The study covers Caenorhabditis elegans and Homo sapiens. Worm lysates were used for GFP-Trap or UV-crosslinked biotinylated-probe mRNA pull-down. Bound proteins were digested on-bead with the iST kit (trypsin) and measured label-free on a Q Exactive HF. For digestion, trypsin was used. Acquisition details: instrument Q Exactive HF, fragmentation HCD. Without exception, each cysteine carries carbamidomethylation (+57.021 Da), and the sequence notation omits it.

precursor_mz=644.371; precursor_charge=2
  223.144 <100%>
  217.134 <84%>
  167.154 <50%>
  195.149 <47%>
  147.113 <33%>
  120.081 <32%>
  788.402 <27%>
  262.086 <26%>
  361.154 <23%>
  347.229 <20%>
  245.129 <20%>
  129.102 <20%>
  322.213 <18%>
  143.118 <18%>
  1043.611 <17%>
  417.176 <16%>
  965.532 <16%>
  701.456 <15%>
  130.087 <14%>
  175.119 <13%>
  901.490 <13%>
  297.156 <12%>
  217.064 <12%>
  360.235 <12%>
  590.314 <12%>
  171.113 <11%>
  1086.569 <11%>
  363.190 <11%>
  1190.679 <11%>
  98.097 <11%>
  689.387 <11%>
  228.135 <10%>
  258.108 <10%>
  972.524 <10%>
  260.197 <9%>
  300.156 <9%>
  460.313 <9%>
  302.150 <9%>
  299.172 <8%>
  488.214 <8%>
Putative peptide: PFGDAVGALISIK
Estimated probability: 99%
Close rivals: -
PTMs: none
Molecular formula: C60H98N14O17
Monoisotopic mass: 1286.7234 Da
Bonds covered: 10 of 12
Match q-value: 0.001
Protein: Domain of unknown function WSN domain-containing protein (CELE_Y57G7A.6, O76623)
Residues the ladder does not order: G7-L9
Assigned peaks:
  223.144 <100%> = ?
  217.134 <84%> = a2+
  167.154 <50%> = ?
  195.149 <47%> = ?
  147.113 <33%> = y1+
  120.081 <32%> = Imm-F
  788.402 <27%> = ?
  262.086 <26%> = ?
  361.154 <23%> = ?
  347.229 <20%> = y3+
  245.129 <20%> = b2+
  129.102 <20%> = y1-H2O+
  322.213 <18%> = ?
  143.118 <18%> = ?
  1043.611 <17%> = y11+
  417.176 <16%> = b4+
  965.532 <16%> = ?
  701.456 <15%> = y7+
  130.087 <14%> = y1-NH3+
  175.119 <13%> = ?
  901.490 <13%> = ?
  297.156 <12%> = ?
  217.064 <12%> = ?
  360.235 <12%> = ?
  590.314 <12%> = ?
  171.113 <11%> = ?
  1086.569 <11%> = ?
  363.190 <11%> = ?
  1190.679 <11%> = y12+
  98.097 <11%> = ?
  689.387 <11%> = ?
  228.135 <10%> = internal AVG
  258.108 <10%> = ?
  972.524 <10%> = ?
  260.197 <9%> = y2+
  300.156 <9%> = ?
  460.313 <9%> = y4+
  302.150 <9%> = b3+
  299.172 <8%> = internal AVGA
  488.214 <8%> = b5+